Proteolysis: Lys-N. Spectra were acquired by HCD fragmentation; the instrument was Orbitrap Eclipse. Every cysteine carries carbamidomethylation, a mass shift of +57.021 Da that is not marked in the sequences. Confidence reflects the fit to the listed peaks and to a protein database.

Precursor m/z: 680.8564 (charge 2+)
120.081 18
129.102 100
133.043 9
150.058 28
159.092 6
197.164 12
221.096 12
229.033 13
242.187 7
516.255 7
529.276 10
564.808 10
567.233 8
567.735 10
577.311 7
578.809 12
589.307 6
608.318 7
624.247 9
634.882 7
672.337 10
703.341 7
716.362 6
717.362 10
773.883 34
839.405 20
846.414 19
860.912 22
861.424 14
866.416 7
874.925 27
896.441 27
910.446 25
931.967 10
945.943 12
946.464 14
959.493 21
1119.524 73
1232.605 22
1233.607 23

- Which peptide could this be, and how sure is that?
  KICIEQREVW
Confidence: 99%

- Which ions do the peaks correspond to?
  133.043 imm. C(cam); 159.092 imm. W; 242.187 b2; 529.276 b8(2+); 578.809 b9(2+); 589.307 y4; 672.337 p-NH3(2+); 717.362 y5; 846.414 y6; 959.493 y7; 1119.524 y8; 1232.605 y9; 1233.607 y9 iso1

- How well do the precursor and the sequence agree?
  The expected m/z is 680.8557, making the error +1.0 ppm.

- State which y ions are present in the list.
  y4, y5, y6, y7, y8 and y9.